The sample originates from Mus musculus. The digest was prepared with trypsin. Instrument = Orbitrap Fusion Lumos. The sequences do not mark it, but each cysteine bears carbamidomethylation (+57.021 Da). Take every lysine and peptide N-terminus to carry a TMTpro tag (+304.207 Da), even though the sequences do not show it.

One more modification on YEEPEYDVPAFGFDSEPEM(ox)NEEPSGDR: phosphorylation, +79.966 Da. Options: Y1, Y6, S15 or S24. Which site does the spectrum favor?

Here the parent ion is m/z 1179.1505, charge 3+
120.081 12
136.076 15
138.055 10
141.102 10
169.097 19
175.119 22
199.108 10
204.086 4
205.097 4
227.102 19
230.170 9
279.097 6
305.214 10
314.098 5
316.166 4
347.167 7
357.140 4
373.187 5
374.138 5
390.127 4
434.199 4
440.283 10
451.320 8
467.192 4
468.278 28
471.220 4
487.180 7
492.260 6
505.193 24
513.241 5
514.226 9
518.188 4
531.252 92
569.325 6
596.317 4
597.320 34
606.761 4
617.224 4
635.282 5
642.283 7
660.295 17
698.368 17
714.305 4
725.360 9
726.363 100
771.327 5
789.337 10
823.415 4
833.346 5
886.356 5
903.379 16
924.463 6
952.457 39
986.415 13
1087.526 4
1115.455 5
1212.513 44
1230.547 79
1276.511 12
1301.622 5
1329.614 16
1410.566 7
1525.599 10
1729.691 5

S15 is the modified position, so the peptide reads YEEPEYDVPAFGFDS(ph)EPEM(ox)NEEPSGDR. The observation of b7 at 1230.547 and b8 at 1329.614 is consistent with S15 and inconsistent with Y6. y5 at 531.252, y6 at 660.295 and y8 at 903.379 will fit S15 but will not fit S24. Supporting ion data: b3 at 726.363, b5 at 952.457 and b7 at 1230.547. Fit: S15, not Y1.

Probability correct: 0.99
Ions assigned: Imm-F 120.081, Imm-Y 136.076, int(PA-CO) 141.102, int(PA) 169.097, y1 175.119, int(EP-CO) 199.108, int(FG) 205.097, int(EP) 227.102, int(YD) 279.097, whole tag 305.214, int(PAF) 316.166, y3 347.167, int(PSGD) 357.140, int(PAFG) 373.187, int(PEM(ox)) 374.138, y4 434.199, a1 440.283, int(FGFD) 467.192, b1 468.278, int(PEYD) 505.193, y5-H2O 513.241, y5-NH3 514.226, y5 531.252, a2 569.325, b2 597.320, int(PEM(ox)NE) 617.224, int(PAFGFD) 635.282, y6-H2O 642.283, y6 660.295, a3 698.368, b3 726.363, y7-H2O 771.327, y7 789.337, b4 823.415, y8-NH3 886.356, y8 903.379, a5 924.463, b5 952.457, y9-CH4SO 986.415, y10-CH4SO 1115.455, y11-CH4SO 1212.513, b7 1230.547, y11 1276.511, a8 1301.622, b8 1329.614